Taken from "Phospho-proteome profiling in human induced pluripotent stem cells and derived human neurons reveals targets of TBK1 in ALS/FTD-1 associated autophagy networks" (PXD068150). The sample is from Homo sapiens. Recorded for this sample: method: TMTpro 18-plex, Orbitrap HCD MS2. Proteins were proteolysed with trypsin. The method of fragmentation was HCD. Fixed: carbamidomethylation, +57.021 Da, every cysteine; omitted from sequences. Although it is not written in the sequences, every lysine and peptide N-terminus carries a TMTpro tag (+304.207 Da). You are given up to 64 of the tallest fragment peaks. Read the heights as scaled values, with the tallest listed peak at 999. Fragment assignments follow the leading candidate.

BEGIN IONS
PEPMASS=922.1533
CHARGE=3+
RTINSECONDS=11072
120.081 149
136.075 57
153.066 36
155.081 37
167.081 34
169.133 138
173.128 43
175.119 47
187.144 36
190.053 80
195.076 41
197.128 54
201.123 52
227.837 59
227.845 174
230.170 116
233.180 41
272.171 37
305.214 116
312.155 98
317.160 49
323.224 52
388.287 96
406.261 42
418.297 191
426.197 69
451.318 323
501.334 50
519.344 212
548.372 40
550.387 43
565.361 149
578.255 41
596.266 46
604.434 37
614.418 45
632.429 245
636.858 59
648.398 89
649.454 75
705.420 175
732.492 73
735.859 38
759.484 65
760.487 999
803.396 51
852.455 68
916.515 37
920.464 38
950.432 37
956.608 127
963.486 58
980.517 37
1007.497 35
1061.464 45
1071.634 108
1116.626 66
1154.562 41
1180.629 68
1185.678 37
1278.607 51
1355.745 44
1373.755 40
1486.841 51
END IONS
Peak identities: y1 (451.32), y2 (565.36), y4 (803.40), y5 (950.43), y8 (1278.61), b1 (418.30), b2 (519.34), b3 (632.43), b4 (760.49), b6 (956.61), b7 (1071.63), b8 (1185.68), b10 (1373.76), b11 (1486.84), y3-H3PO4 (648.40), y4-H3PO4 (705.42), y5-H3PO4 (852.46), y6-H3PO4 (980.52), y6-NH3 (1061.46), y8-H3PO4 (1180.63), b2-H2O (501.33), b3-H2O (614.42), b10-H2O (1355.75), a3 (604.43), a4 (732.49), internal-PV-CO (169.13), internal-IS-CO (173.13), internal-PV (197.13), internal-IS (201.12), internal-PVD (312.16), internal-PVDN (426.20), tag ion (305.21)
Likeliest peptide: LTLQPVDNSTISLQM[Oxidation]GT[Phospho]NK
Reliability: 99%
PTMs: oxidation on M15 and phosphorylation on T17
Calculated monoisotopic mass: 2763.4375 Da
Bonds covered: 13 of 18
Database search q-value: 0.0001
Taxon: Homo sapiens
Precursor neutral mass: 2763.438 Da
Order not shown by the fragments: P5-V6, S9-T10, S12-Q14, G16-T17